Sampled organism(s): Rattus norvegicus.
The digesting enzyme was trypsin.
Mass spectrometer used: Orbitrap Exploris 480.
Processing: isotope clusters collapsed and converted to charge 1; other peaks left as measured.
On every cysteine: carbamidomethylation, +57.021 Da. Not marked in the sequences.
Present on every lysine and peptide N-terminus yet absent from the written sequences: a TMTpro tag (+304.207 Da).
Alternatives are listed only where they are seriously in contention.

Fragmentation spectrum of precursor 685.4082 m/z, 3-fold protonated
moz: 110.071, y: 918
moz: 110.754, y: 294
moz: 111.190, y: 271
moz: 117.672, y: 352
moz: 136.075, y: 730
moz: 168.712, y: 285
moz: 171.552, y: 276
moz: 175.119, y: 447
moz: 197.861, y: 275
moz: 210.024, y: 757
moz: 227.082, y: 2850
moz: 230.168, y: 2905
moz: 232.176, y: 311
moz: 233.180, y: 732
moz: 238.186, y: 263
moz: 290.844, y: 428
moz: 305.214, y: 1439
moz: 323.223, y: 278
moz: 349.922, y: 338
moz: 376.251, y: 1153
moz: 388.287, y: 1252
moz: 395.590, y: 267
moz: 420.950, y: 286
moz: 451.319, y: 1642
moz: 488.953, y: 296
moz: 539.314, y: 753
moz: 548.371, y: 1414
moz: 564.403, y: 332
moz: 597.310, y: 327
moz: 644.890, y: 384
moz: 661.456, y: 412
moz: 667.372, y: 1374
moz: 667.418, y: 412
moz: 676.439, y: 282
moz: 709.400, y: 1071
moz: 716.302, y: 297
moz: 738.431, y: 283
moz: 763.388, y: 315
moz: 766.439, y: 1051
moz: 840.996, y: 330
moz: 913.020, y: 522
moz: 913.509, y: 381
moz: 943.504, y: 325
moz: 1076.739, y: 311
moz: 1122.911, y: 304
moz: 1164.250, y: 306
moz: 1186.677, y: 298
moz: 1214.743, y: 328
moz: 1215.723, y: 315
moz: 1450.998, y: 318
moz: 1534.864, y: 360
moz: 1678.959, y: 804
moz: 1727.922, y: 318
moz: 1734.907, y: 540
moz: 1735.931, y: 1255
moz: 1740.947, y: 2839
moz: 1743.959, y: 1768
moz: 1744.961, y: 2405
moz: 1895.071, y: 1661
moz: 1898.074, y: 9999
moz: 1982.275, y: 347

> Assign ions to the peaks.
| m/z | ion |
|---|---|
| 451.32 | y1 +K |
| 709.40 | y3 +EE |
| 644.89 | y5++ +FK |
| 1678.96 | y8 +YQV |
| 376.25 | b1 +A |
| 539.31 | b2 +Y |
| 667.37 | b3 +Q |
| 766.44 | b4 +V |
| 913.51 | b5 +F |
| 136.08 | imm Y |
| 305.21 | cleaved tag |

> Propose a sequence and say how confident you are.
AYQVFKEEK [99%]

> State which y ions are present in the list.
y1, y3, y5 and y8.

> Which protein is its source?
LanC like glutathione S-transferase 2 (Lancl2, A0ABK0LJ32), residues 398 to 406.

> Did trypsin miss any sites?
1, located after K6.

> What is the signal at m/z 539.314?
m/z 539.314 represents b2, namely the first 2 residues (AY), charge 1+.